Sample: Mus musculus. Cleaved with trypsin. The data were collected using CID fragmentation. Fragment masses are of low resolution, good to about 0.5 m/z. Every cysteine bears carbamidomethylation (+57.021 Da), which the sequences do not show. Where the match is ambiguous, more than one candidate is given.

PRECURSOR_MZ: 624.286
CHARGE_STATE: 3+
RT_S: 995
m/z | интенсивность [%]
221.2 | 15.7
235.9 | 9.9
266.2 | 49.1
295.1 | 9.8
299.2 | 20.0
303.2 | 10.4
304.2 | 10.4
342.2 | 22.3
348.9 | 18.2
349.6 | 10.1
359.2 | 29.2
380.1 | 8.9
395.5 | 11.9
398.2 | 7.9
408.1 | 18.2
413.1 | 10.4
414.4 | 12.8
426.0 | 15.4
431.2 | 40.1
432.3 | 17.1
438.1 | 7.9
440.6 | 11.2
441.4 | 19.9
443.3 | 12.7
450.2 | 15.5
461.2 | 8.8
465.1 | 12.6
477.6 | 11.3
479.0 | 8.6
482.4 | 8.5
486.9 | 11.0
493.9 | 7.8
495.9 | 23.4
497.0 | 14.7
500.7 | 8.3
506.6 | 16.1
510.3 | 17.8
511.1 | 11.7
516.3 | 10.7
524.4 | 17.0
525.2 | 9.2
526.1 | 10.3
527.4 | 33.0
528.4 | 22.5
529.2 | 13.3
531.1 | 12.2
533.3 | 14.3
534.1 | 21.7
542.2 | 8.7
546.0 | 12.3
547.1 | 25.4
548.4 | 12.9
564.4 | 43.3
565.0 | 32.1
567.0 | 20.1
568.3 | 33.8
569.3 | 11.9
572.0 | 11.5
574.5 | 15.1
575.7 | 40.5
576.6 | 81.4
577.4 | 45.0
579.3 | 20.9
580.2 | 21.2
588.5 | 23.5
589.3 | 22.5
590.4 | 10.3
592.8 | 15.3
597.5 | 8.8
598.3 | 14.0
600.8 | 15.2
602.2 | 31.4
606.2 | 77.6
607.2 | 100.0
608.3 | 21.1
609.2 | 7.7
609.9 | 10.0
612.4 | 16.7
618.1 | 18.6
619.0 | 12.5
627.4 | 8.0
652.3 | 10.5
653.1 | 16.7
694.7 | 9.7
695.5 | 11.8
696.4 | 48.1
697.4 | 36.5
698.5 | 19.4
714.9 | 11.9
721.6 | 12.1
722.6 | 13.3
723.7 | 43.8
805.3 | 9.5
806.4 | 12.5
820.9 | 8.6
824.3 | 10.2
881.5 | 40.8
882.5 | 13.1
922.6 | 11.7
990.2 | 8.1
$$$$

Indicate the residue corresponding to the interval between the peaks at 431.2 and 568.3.
They sit 137.1 apart, and that matches histidine (H) (residue mass 137.1).

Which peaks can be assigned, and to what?
303.2: y2+ +QR
431.2: y3+ +Q
568.3: y4+ +H
696.4: y6+ +AG
824.3: y7+ +Q
881.5: y8+ +G
723.7: y14++
576.6: y17+++ +SGH
426.0: b5+
805.3: b9+
495.9: b11++ +GQ
524.4: b12++ +G
588.5: b13++ +Q
652.3: b15++ +AG
607.2: y5-H2O+
602.2: b7-H2O+
398.2: a5+
569.3: y4+ isotope
608.3: y5-H2O+ isotope
882.5: y8+ isotope

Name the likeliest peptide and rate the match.
#1 SGSGHGHGQGQGQAGHQQR (near certain, 99%)

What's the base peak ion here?
That's y5-H2O+ at m/z 607.2, in other words the last 5 residues (GHQQR), charge 1+ after loss of water.

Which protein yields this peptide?
Filaggrin-2 (Flg2, Q2VIS4), residues 1140 to 1158.

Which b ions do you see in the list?
b5, b9, b11, b12, b13 and b15.

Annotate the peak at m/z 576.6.
The ion y17+++ gives the peak at m/z 576.6; it corresponds to the last 17 residues (SGHGHGQGQGQAGHQQR), charge 3+.